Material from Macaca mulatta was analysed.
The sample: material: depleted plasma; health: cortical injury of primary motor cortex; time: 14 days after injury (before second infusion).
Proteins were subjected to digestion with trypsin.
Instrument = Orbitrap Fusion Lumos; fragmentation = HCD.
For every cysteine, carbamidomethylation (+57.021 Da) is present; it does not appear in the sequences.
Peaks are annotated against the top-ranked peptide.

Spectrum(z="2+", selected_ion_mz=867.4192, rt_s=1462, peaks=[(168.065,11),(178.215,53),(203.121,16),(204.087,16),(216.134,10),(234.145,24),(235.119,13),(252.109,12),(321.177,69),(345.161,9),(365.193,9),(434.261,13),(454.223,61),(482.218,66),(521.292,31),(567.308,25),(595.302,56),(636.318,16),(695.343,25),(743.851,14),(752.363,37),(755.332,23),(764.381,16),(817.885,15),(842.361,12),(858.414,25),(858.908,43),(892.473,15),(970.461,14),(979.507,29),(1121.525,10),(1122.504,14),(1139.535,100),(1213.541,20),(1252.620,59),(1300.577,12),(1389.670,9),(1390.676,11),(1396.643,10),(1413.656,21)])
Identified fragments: y2+ 234.145, y3+ 321.177, y4+ 434.261, y5+ 521.292, y6+ 636.318, y7+ 764.381, y8+ 892.473, y9+ 979.507, y10+ 1139.535, y11+ 1252.620, y12+ 1389.670, y12++ 695.343, y13++ 752.363, y14++ 817.885, b3+ 345.161, b4+ 482.218, b5+ 595.302, b6+ 755.332, b7+ 842.361, b8+ 970.461, b10+ 1213.541, b11+ 1300.577, b12+ 1413.656, y2-H2O+ 216.134, y10-H2O+ 1121.525, y10-NH3+ 1122.504, y13-NH3++ 743.851, b12-NH3+ 1396.643, a2+ 203.121, a4+ 454.223, a5+ 567.308, parent-H2O++ 858.414, parent-NH3++ 858.908, int. NH 252.109, int. NHI 365.193, y12+ M+1 1390.676
Best candidate: VMNHICSKQDSISSK [99%]
Mods: only the fixed ones
Elemental formula: C70H120N22O25S2
Calculated mass: 1732.8236 Da
Precursor mass error: +0.1 ppm
Matched intensity: 91%
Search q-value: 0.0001
Precursor neutral mass: 1732.824 Da
Residues whose order the peaks leave open: S14-K15